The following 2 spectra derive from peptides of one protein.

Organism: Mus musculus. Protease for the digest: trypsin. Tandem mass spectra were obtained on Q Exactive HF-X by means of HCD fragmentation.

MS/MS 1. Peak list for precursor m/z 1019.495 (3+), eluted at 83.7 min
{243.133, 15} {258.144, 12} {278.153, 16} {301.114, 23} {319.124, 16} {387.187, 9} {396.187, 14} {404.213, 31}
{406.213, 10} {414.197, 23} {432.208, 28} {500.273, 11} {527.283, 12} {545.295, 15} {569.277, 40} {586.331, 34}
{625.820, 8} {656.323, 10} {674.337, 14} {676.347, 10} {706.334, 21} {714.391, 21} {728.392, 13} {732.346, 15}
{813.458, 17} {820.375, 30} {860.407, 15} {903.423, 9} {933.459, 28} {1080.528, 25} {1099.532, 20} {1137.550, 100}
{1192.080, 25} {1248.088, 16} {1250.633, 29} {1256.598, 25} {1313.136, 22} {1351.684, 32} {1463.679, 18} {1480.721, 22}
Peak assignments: 243.133 (int. LE); 258.144 (int. SGL); 278.153 (y2); 301.114 (b4-H2O); 319.124 (b4); 387.187 (int. SDAL); 404.213 (a5); 406.213 (y3); 414.197 (b5-H2O); 432.208 (b5); 527.283 (b6-H2O); 545.295 (b6); 569.277 (y4); 625.820 (y10(2+)); 656.323 (b7-H2O); 674.337 (b7); 676.347 (y11(2+)); 706.334 (y5); 732.346 (b14(2+)); 820.375 (y6); 860.407 (b8); 933.459 (y7); 1080.528 (y8); 1137.550 (y9); 1192.080 (y20(2+)); 1248.088 (y21-NH3(2+)); 1250.633 (y10); 1256.598 (y21(2+)); 1313.136 (y22(2+)); 1351.684 (y11); 1463.679 (b14); 1480.721 (y12)
Call: SSSGLLEWDSKSDALETLGFLNHYQMK
P(correct): 0.99
Also possible: none in contention

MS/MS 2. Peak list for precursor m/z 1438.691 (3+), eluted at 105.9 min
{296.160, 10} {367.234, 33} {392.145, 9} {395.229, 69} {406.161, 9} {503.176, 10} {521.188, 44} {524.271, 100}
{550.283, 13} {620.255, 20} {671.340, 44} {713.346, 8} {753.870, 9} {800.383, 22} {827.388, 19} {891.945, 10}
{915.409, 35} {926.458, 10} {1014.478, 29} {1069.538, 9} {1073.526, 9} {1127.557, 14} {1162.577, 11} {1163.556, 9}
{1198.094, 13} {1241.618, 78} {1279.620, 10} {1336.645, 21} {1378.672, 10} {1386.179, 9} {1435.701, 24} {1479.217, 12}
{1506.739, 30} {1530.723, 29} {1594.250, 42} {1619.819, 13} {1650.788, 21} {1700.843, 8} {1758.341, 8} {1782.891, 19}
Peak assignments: 296.160 (b3); 367.234 (a4); 392.145 (int. FED); 395.229 (b4); 406.161 (int. EFE); 521.188 (int. EFED); 524.271 (b5); 550.283 (y5); 671.340 (b6); 713.346 (y6); 753.870 (y14(2+)); 800.383 (b7); 827.388 (y7); 891.945 (y16(2+)); 915.409 (b8); 926.458 (y8); 1014.478 (b9); 1069.538 (y19(2+)); 1073.526 (y9); 1127.557 (b10); 1162.577 (y21(2+)); 1198.094 (y22(2+)); 1241.618 (y11); 1279.620 (y23(2+)); 1336.645 (y24(2+)); 1378.672 (y12); 1386.179 (y25(2+)); 1435.701 (y13); 1506.739 (y14); 1594.250 (y30(2+)); 1619.819 (y15); 1650.788 (y31(2+)); 1782.891 (y16)
Call: [Gln->pyro-Glu]-QALVEFEDVLGACNAVNYAADNQIYIAGHPAFVNYSTSQK
P(correct): 0.99
Also possible: none in contention

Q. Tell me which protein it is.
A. Heterogeneous nuclear ribonucleoprotein L (Hnrnpl, Q8R081).

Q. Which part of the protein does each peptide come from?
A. QALVEFEDVLGACNAVNYAADNQIYIAGHPAFVNYSTSQK (136-175), SSSGLLEWDSKSDALETLGFLNHYQMK (539-565).

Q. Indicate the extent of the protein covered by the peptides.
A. Covered residues: 67/586 (11%).